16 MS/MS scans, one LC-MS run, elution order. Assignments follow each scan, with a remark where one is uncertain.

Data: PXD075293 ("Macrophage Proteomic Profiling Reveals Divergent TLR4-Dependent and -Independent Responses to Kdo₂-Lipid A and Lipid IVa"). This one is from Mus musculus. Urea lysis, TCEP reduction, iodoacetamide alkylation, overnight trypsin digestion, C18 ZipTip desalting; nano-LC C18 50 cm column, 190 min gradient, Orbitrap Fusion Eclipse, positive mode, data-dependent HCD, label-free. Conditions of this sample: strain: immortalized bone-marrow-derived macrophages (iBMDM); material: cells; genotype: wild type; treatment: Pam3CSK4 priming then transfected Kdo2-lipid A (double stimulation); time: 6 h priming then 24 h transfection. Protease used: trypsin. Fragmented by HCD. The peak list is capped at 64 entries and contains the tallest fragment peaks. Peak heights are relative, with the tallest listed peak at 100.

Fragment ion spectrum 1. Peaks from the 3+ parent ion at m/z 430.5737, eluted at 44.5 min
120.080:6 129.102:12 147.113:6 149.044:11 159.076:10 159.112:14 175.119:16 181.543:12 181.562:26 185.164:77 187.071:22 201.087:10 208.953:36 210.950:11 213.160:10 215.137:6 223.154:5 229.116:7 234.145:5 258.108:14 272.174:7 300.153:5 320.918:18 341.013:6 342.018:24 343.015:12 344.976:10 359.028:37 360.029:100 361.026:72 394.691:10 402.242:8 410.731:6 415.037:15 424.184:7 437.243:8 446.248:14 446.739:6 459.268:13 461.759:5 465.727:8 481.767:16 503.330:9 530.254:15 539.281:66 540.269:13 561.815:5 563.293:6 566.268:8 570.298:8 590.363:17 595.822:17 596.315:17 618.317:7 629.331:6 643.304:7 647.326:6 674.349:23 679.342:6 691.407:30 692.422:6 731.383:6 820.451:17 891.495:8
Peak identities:
y1-H2O	129.102
y1	147.113
a2	185.164
b2	213.160
int DAA	258.108
int IDA	300.153
y7^2	410.731
y8-H2O^2	437.243
y8^2	446.248
y9^2	481.767
y4	503.330
y10^2	539.281
b11-H2O^2	563.293
y5	590.363
y11^2	595.822
y6	691.407
y7	820.451
y8	891.495
Suggested sequence: VIDAAETSSLRK [99%]
Modifications: none
Elemental formula: C54H96N16O20
Precursor error: +0.5 ppm
Bonds covered: 9 of 11
Observed mass: 1288.699 Da
Specificity: one end was not made by the enzyme

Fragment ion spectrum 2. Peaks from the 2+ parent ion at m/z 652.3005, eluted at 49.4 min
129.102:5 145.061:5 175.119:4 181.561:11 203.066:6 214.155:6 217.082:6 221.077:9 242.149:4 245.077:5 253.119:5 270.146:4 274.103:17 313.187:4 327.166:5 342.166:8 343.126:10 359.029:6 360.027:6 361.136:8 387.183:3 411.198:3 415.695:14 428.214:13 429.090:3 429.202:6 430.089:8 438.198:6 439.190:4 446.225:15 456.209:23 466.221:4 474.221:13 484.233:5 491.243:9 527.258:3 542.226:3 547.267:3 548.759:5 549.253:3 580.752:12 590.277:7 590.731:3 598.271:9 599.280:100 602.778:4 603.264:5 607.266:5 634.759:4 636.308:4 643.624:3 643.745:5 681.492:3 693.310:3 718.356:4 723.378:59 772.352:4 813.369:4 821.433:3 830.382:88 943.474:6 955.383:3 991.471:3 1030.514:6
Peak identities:
b2	145.061
y1	175.119
b3	274.103
b4-H2O	343.126
b4	361.136
y7^2	415.695
a5	446.225
b5-H2O	456.209
b5	474.221
y4	547.267
y7	830.382
y8	943.474
Suggested sequence: SGESLPADC(cam)P(ox)VR [70%]
Observed mass: 1302.586 Da

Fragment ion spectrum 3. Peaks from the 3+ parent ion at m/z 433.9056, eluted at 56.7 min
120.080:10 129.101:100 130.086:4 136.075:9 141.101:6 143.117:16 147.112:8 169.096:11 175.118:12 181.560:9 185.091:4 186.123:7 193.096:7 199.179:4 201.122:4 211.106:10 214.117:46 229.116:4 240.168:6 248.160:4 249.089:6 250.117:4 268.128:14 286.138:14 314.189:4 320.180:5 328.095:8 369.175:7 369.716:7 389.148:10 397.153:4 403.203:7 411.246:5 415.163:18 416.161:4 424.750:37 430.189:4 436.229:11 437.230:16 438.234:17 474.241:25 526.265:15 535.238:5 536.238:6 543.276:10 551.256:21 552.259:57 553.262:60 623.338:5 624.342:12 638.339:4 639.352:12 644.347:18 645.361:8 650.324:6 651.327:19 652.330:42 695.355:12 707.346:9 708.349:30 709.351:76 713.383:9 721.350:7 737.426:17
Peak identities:
y1	175.118
y3	403.203
b3	430.189
y4	474.241
b4	543.276
b5-H2O	638.339
y6	644.347
b6	713.383
Suggested sequence: K(cam)DEILGIANNR [25%]; KDE(cam)ILGIANNR [5%]; KD(cam)EILGIANNR [5%]
Observed mass: 1298.695 Da

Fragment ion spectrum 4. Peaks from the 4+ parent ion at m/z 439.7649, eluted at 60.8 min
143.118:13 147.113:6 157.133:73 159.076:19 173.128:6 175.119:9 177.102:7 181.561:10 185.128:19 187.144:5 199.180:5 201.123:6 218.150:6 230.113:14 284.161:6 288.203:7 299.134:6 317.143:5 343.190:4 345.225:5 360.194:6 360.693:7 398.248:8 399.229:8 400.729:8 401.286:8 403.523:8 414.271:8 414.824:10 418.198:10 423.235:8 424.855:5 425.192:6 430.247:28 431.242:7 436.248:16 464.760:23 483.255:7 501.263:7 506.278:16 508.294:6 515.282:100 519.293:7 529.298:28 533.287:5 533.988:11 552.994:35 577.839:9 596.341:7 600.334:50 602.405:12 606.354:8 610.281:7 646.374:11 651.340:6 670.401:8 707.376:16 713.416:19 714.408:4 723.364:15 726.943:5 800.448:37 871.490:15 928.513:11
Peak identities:
y1	147.113
y9^2	508.294
y14^3	533.988
y15^3	552.994
y11^2	606.354
y6	646.374
y12^2	670.401
y13^2	726.943
Suggested sequence: VGFLKPVSPK(cam)PTSLTK [35%]
Observed mass: 1755.030 Da

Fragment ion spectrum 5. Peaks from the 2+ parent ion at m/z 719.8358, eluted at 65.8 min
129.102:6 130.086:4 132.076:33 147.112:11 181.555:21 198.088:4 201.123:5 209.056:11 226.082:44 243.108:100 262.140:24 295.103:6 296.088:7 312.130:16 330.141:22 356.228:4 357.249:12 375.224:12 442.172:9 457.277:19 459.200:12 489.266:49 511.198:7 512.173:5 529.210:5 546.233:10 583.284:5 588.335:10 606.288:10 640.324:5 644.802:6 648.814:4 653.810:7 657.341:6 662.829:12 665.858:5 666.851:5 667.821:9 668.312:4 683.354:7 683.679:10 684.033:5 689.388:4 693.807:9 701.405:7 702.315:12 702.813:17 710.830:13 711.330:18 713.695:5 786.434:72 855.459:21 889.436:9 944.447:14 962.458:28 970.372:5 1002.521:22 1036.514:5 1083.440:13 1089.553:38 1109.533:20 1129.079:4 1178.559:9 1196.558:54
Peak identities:
y1-H2O	129.102
y1-NH3	130.086
y1	147.112
int TV	201.123
b2-NH3	226.082
b2	243.108
y2	262.140
b3-H2O	312.130
b3	330.141
y3	375.224
b4-H2O	459.200
y4	489.266
y5	588.335
y11-H2O^2	653.810
y6	689.388
p-H2O^2	710.830
p-H2O^2+i	711.330
y8-H2O	944.447
y8	962.458
y9	1109.533
y10-H2O	1178.559
y10	1196.558
Suggested sequence: NQSFC(cam)P(ox)TVNLDK [75%]
Observed mass: 1437.657 Da

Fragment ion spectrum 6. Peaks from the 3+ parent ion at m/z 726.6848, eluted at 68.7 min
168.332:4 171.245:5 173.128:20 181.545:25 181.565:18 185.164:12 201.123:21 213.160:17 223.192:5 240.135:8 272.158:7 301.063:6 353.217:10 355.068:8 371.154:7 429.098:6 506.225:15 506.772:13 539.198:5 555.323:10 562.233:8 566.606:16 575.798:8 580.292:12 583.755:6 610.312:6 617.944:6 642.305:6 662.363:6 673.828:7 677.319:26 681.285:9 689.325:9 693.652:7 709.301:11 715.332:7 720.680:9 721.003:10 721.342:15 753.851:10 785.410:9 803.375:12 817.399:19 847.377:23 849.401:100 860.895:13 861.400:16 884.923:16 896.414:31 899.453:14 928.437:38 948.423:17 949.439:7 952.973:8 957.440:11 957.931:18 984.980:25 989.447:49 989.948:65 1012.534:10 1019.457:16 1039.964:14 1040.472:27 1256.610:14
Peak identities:
b8^2	506.772
b4	555.323
b9^2	580.292
y11^2	583.755
y18^3	693.652
p-H2O^3	720.680
p-NH3^3	721.003
p-NH3^3+i	721.342
b6	785.410
y8	847.377
b7	899.453
y9	948.423
b8	1012.534
y10	1019.457
Suggested sequence: VRE(cam)ITENLM(ox)ATGDLDQDGK [20%]; (cam)-VREITENLM(ox)ATGDLDQDGK [10%]
Observed mass: 2177.033 Da

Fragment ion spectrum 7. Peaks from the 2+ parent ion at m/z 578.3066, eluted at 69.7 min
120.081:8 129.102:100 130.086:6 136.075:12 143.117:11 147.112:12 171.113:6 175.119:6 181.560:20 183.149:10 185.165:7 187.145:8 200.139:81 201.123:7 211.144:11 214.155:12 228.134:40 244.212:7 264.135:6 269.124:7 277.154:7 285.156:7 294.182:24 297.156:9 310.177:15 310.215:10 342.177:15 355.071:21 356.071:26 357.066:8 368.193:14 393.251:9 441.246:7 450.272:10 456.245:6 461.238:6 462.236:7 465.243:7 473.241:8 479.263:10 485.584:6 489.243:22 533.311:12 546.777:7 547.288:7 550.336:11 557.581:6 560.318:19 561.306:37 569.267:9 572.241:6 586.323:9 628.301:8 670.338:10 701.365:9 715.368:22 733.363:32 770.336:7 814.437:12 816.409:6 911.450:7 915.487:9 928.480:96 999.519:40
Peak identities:
a1	129.102
y1-NH3	130.086
imm. Y	136.075
y1	147.112
a2	200.139
b2	228.134
int LY	277.154
y4-NH3^2	285.156
y2	310.177
b3	342.177
b4	441.246
int NVEL	456.245
y3	473.241
y4	586.323
y5	715.368
y6	814.437
y7-NH3	911.450
y7	928.480
y8	999.519
Suggested sequence: (cam)-VANVELYYK [80%]
Observed mass: 1154.599 Da

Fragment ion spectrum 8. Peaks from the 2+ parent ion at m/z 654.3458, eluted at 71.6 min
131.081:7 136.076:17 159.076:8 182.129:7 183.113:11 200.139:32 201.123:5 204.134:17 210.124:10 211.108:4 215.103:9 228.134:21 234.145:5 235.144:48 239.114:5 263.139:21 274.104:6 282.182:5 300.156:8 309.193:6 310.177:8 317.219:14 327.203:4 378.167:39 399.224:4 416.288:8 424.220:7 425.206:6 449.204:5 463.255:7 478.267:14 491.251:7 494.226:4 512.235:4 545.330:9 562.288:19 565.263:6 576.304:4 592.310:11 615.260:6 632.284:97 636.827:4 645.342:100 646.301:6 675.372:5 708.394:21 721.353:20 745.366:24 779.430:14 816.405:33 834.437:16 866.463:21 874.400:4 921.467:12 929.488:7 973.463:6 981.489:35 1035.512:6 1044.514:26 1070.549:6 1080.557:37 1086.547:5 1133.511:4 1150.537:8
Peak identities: no assignments
Suggested sequence: none found
Observed mass: 1306.677 Da

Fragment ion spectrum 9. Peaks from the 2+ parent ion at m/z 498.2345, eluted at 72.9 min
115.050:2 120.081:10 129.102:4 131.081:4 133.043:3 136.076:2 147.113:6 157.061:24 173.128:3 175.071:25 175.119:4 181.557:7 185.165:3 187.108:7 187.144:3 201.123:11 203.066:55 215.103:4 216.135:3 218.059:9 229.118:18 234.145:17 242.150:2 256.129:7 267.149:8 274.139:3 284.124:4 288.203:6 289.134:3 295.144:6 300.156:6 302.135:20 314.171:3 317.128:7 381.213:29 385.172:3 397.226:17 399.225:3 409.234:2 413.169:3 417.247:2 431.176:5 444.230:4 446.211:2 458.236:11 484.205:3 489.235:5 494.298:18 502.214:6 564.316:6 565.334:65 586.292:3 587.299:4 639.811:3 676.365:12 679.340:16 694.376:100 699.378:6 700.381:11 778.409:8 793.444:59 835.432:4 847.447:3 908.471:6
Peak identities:
imm. F	120.081
a1	133.043
y1	175.119
b2	218.059
y2	288.203
a3	289.134
b3	317.128
y3	417.247
p-H2O^2	489.235
y4	564.316
y5	679.340
y6	778.409
y7	835.432
Suggested sequence: C(cam)GVDFEIR [90%]
Modifications: carbamidomethylation on C1
Elemental formula: C42H66N12O14S
Precursor error: +0.2 ppm
Bonds covered: 7 of 7
Observed mass: 994.454 Da
Specificity: one end was not made by the enzyme

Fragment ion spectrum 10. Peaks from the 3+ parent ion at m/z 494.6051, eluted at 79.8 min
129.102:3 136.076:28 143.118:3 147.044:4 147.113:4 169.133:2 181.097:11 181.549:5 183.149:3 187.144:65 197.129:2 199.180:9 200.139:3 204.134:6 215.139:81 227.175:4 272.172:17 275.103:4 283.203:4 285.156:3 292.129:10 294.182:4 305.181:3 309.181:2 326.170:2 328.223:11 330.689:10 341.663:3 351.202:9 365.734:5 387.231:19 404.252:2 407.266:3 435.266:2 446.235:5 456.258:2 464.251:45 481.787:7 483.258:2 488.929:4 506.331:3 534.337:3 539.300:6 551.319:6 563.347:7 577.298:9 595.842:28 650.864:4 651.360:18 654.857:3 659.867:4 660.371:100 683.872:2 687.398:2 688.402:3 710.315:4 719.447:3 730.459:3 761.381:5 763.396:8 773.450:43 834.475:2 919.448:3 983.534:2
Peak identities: no assignments
Suggested sequence: none found
Observed mass: 1480.793 Da

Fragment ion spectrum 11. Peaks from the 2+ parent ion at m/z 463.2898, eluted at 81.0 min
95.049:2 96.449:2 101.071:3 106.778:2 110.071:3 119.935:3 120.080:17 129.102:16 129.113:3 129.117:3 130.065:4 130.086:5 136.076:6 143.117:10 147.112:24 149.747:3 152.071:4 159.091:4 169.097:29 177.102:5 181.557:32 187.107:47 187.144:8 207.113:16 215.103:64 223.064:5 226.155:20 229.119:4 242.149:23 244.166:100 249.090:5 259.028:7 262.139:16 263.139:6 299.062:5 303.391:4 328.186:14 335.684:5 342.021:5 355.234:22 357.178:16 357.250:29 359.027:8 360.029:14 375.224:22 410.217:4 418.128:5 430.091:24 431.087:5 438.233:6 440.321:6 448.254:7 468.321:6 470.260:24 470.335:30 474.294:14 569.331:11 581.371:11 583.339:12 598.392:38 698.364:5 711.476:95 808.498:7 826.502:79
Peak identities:
imm. Q	101.071
y1-H2O	129.102
y1-NH3	130.086
y1	147.112
a2	187.107
b2	215.103
y2-H2O	226.155
int DL	229.119
int LQ	242.149
y2	244.166
b3	328.186
int LQI	355.234
int DLQ	357.178
y3	357.250
b4-H2O	438.233
int LQIL	468.321
int DLQI	470.260
y4	470.335
b5	569.331
y5-NH3	581.371
y5	598.392
y6	711.476
y7-H2O	808.498
y7	826.502
Suggested sequence: VDLQILPK [99%]
Modifications: none
Elemental formula: C43H76N10O12
Precursor error: +0.7 ppm
Bonds covered: 7 of 7
Observed mass: 924.565 Da
Specificity: one end was not made by the enzyme

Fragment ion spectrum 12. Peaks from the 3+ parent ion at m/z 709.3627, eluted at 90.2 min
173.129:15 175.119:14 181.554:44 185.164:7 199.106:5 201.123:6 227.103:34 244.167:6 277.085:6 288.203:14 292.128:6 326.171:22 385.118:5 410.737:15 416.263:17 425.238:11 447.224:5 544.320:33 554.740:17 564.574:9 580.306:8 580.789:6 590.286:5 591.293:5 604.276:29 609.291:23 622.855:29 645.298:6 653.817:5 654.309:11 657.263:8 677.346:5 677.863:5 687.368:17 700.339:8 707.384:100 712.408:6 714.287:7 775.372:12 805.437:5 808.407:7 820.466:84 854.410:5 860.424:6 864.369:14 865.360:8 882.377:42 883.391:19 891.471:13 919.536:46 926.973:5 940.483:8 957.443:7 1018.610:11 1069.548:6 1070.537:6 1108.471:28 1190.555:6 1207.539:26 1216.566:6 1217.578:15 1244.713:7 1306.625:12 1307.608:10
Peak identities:
y1	175.119
int PE-CO	199.106
int PE	227.103
y2	288.203
int YQ	292.128
int PEV	326.171
y6^2	410.737
y3	416.263
int PEVV	425.238
y4	544.320
y10^2	622.855
b6	657.263
y5	707.384
b7	714.287
y6	820.466
b9-H2O	864.369
b9	882.377
y7	919.536
y8	1018.610
b11	1108.471
b12	1207.539
Suggested sequence: TGP(ox)C(cam)PQGPAPEVVIYQQLR [35%]; TGPC(cam)P(ox)QGPAPEVVIYQQLR [35%]
Observed mass: 2125.066 Da

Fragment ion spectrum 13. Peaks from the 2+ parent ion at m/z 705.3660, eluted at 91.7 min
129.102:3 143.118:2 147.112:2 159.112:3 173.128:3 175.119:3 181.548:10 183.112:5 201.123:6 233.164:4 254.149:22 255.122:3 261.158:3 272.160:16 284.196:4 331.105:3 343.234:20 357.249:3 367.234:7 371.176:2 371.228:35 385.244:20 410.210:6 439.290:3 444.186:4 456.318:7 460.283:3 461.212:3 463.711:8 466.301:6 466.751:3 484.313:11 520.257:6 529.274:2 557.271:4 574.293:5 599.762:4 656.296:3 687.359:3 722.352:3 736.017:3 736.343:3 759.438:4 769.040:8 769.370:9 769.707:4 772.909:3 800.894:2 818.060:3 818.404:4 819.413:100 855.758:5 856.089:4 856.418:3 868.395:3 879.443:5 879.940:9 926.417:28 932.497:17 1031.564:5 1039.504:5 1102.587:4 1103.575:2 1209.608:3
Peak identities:
a2	173.128
y1	175.119
b2-H2O	183.112
b2	201.123
b3-H2O	254.149
b3	272.160
int AVI	284.196
a4	343.234
b4	371.228
int TAVI	385.244
a5	456.318
y7^2	463.711
b5-H2O	466.301
b5	484.313
y8^2	520.257
y7	926.417
y8	1039.504
y10	1209.608
Suggested sequence: VTAVIP(ox)C(cam)FPYAR [20%]; VTAVIPC(cam)FP(ox)YAR [15%]
Observed mass: 1408.717 Da

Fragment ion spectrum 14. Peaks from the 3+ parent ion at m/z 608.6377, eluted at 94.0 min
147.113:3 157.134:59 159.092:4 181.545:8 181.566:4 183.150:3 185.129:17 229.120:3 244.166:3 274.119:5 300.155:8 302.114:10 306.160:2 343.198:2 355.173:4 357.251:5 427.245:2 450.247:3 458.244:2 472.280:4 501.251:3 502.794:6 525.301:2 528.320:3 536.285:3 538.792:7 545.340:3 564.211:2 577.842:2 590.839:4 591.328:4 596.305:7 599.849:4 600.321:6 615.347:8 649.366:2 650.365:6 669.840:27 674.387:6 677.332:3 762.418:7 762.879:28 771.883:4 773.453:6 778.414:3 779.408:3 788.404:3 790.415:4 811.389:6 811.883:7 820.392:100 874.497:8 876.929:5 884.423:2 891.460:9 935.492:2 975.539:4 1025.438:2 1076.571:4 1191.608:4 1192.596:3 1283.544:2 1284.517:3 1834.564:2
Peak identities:
y1	147.113
a2	157.134
imm. W	159.092
b2	185.129
int ID	229.120
int DW-CO	274.119
b3	300.155
int DW	302.114
y3	357.251
y5	528.320
y10^2	538.792
int DWFD	564.211
y11^2	596.305
y6	615.347
y12^2	669.840
y7	762.418
y13^2	762.879
y14-H2O^2	811.389
y14-NH3^2	811.883
y14^2	820.392
y15^2	876.929
y8	891.460
y10	1076.571
y11	1191.608
Suggested sequence: AIDWFDGKEFSGNPIK [99%]
Modifications: none
Elemental formula: C85H122N20O25
Precursor error: +1.2 ppm
Bonds covered: 12 of 15
Observed mass: 1822.891 Da
Specificity: one end was not made by the enzyme

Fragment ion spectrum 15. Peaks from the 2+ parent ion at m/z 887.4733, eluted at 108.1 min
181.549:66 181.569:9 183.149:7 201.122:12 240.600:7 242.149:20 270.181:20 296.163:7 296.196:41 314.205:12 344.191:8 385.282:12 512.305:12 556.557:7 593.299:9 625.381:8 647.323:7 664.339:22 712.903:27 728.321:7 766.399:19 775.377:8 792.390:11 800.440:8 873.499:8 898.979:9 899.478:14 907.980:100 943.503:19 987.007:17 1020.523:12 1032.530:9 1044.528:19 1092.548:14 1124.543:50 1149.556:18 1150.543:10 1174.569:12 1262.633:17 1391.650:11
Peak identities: no assignments
Suggested sequence: unidentified
Observed mass: 1772.932 Da

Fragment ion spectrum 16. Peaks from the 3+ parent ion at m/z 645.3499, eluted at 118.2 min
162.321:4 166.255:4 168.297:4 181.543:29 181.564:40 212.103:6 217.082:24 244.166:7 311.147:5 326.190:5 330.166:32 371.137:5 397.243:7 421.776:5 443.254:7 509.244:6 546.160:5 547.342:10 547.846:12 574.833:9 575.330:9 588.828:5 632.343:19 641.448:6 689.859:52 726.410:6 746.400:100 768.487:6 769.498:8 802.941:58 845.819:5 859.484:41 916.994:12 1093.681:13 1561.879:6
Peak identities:
b2	217.082
b3	330.166
b4	443.254
y10^2	574.833
y10^2+i	575.330
y11^2	632.343
y12^2	689.859
y13^2	746.400
y14^2	802.941
y15^2	859.484
y16^2	916.994
Suggested sequence: TDLLLDDSLVSLFGNRR [90%]
Modifications: none
Elemental formula: C84H140N24O28
Precursor error: +0.5 ppm
Bonds covered: 7 of 16
Observed mass: 1933.028 Da
Specificity: one end was not made by the enzyme